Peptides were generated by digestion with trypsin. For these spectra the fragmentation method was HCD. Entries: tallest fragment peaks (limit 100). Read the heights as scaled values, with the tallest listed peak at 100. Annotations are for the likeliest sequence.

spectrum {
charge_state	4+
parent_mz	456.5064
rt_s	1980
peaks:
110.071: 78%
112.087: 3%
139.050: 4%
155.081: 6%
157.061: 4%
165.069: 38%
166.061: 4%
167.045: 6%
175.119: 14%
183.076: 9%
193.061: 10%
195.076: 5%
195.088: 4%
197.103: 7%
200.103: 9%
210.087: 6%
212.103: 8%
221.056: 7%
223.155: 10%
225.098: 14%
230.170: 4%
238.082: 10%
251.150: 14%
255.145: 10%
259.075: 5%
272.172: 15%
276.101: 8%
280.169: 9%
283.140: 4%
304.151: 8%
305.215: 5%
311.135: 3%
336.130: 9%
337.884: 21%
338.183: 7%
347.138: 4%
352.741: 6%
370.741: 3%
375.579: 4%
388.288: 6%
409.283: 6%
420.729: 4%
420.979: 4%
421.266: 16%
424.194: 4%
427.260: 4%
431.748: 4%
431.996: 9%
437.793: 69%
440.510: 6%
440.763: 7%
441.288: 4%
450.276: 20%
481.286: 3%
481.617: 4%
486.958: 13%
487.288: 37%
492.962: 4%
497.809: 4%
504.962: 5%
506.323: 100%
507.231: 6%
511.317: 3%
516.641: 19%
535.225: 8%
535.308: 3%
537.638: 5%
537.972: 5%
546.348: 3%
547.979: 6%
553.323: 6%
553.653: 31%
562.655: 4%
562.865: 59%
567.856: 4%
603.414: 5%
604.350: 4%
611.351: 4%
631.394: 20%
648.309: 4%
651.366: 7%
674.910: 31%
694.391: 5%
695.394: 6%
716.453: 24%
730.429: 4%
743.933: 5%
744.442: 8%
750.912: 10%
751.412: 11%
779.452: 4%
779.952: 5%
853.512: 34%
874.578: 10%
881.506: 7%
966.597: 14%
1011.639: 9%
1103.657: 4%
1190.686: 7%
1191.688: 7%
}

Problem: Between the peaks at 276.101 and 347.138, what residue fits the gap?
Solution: Observed 71.037, residue mass 71.037, matched to alanine (A).

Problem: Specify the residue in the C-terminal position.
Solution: Arginine (R)

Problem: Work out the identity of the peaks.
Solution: 110.07 -> immonium H, 112.09 -> immonium R-NH3, 175.12 -> y1+, 195.09 -> internal HG, 197.10 -> internal SH-CO, 200.10 -> internal QA, 212.10 -> b2-CH4SO+, 223.16 -> internal HL-CO, 225.10 -> internal SH, 251.15 -> internal HL, 255.15 -> y2-NH3+, 259.08 -> b2-NH3+, 272.17 -> y2+, 276.10 -> b2+, 283.14 -> b3-CH4SO+, 305.22 -> tag ion, 337.88 -> y6+++, 338.18 -> internal SHL, 347.14 -> b3+, 352.74 -> y3++, 375.58 -> y7+++, 409.28 -> y4++, 421.27 -> y8+++, 424.19 -> internal AQSH, 437.79 -> y5++, 440.51 -> prec-CH4SO++++, 440.76 -> prec-CH4SO++++ iso1, 450.28 -> y9+++, 492.96 -> y10+++, 497.81 -> y6-NH3++, 506.32 -> y6++, 516.64 -> y11+++, 562.87 -> y7++, 603.41 -> internal GIK[TMTpro], 631.39 -> y8++, 674.91 -> y9++, 730.43 -> y10-NH3++, 874.58 -> y5+, 1011.64 -> y6+

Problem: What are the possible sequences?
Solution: M[Oxidation]QAQSHLHGIK[TMTpro]PR
Confidence in the match: 99%

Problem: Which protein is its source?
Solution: Mitochondrial brown fat uncoupling protein 1 (Ucp1, P12242, Mus musculus), residues 141 to 153.

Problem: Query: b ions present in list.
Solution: b2 and b3.

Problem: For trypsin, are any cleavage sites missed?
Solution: It has none.

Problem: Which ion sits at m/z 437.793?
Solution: m/z 437.793 is assigned as y5++, that is, the last 5 residues (GIKPR), charge 2+.